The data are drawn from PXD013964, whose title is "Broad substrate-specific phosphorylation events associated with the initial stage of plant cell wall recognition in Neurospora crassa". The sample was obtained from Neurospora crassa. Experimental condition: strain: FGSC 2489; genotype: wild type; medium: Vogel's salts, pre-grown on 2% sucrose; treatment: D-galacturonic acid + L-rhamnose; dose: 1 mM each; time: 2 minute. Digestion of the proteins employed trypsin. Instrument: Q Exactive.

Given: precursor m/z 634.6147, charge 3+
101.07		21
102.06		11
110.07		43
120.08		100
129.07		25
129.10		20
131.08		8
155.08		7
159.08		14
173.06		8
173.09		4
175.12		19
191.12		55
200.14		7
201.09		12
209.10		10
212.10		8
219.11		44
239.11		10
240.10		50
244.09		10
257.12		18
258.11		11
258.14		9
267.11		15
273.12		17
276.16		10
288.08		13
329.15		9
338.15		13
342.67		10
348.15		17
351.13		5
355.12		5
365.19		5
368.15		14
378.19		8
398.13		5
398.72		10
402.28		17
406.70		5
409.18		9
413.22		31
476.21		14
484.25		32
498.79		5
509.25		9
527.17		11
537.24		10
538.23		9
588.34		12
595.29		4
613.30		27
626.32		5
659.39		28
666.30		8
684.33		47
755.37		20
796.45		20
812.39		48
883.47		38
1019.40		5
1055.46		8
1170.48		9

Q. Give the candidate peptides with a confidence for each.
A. {"FAEQQQDGDAGAAEAHEK": "99%"}

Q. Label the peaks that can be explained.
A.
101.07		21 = immonium Q
102.06		11 = immonium E
110.07		43 = immonium H
120.08		100 = immonium F
129.07		25 = int(AG)
129.10		20 = y1-H2O
131.08		8 = ?
155.08		7 = ?
159.08		14 = ?
173.06		8 = int(DG)
173.09		4 = int(AE-CO)
175.12		19 = ?
191.12		55 = a2
200.14		7 = ?
201.09		12 = int(AE)
209.10		10 = int(AH)
212.10		8 = ?
219.11		44 = b2
239.11		10 = int(HE-CO)
240.10		50 = int(EQ-H2O)
244.09		10 = int(QD)
257.12		18 = int(QQ)
258.11		11 = int(EQ)
258.14		9 = y2-H2O
267.11		15 = int(HE)
273.12		17 = ?
276.16		10 = y2
288.08		13 = int(DGD)
329.15		9 = int(AEQ)
338.15		13 = int(EAH)
342.67		10 = y6++
348.15		17 = b3
351.13		5 = ?
355.12		5 = ?
365.19		5 = ?
368.15		14 = ?
378.19		8 = y7++
398.13		5 = ?
398.72		10 = ?
402.28		17 = ?
406.70		5 = y8++
409.18		9 = int(AEAH)
413.22		31 = y3
476.21		14 = b4
484.25		32 = y4
498.79		5 = ?
509.25		9 = ?
527.17		11 = ?
537.24		10 = ?
538.23		9 = ?
588.34		12 = ?
595.29		4 = y5-H2O
613.30		27 = y5
626.32		5 = ?
659.39		28 = ?
666.30		8 = ?
684.33		47 = y6
755.37		20 = y7
796.45		20 = ?
812.39		48 = y8
883.47		38 = ?
1019.40		5 = b9
1055.46		8 = y11
1170.48		9 = ?

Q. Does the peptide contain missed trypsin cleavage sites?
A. Zero missed sites.

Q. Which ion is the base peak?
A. At m/z 120.08: immonium F, corresponding to the immonium ion of phenylalanine.

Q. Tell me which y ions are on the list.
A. y2, y3, y4, y5, y6, y7, y8 and y11.